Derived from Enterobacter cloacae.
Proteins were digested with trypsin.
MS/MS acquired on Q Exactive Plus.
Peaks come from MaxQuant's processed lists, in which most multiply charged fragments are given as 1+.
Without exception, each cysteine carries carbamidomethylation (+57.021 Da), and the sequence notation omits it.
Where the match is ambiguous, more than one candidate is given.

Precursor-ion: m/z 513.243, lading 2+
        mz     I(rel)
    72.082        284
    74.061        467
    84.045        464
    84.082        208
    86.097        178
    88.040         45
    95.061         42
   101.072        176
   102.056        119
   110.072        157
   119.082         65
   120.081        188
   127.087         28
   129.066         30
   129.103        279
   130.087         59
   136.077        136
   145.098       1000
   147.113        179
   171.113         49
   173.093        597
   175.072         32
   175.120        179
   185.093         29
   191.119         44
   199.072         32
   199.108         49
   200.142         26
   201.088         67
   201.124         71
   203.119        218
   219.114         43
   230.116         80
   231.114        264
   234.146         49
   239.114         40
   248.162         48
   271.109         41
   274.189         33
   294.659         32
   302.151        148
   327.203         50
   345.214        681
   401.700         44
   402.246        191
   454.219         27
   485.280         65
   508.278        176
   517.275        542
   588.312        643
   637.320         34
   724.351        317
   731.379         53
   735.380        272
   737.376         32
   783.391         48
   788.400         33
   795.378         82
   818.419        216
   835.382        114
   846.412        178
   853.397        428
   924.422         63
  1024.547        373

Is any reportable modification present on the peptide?
No, there is none to report.

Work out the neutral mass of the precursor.
Taking the proton mass 1.00728 off the m/z and then multiplying by 2 gives 1024.471 Da.

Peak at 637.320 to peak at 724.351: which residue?
Peak-to-peak difference 87.031; matches serine (S), residue mass 87.032.

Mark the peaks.
147.113 is y1 +K; 248.162 is y2 +T; 345.214 is y3 +P; 508.278 is y4 +Y; 637.320 is y5 +E; 724.351 is y6 +S; 853.397 is y7 +E; 173.093 is b2 +TA; 129.103 is y1-H2O; 130.087 is y1-NH3; 327.203 is y3-H2O; 835.382 is y7-H2O; 74.061 is a1; 145.098 is a2; 84.045 is immonium E-H2O; 84.082 is immonium K-NH3; 102.056 is immonium E; 136.077 is immonium Y

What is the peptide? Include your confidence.
TAESEYPTK
Match probability: 99%
Other contenders: none close

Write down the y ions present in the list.
y1, y2, y3, y4, y5, y6 and y7.